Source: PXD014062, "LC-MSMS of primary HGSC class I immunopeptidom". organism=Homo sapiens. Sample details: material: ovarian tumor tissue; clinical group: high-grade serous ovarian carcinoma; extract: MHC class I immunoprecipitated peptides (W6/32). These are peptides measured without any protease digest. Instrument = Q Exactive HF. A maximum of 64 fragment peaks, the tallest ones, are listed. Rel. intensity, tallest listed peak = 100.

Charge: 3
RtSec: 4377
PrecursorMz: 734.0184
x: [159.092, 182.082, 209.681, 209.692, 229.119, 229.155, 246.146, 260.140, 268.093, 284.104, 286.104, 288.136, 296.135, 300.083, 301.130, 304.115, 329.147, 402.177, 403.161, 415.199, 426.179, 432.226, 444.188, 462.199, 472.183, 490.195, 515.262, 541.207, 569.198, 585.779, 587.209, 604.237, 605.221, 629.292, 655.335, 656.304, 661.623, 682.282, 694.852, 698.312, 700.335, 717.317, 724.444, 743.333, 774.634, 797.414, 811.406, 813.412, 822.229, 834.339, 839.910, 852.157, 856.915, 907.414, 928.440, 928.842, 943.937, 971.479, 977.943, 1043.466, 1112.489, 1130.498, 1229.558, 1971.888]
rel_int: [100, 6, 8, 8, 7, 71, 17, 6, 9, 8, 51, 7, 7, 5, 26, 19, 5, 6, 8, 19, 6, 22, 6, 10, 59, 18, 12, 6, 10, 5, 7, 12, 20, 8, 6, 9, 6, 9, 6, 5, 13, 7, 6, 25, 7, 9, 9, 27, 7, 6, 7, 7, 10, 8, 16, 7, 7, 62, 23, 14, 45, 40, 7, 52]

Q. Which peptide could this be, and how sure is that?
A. DLREDALDDSVSSSSVHASPL - high, 99%

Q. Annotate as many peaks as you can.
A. 229.119 is b2 | 229.155 is y2 | 296.135 is internal-HAS | 629.292 is b5 | 700.335 is b6 | 797.414 is y8 | 813.412 is b7 | 907.414 is b17^2 | 928.440 is b8 | 971.479 is y10 | 977.943 is b19-NH3^2 | 1043.466 is b9 | 1112.489 is b10-H2O | 1130.498 is b10 | 1229.558 is b11 | 1971.888 is b19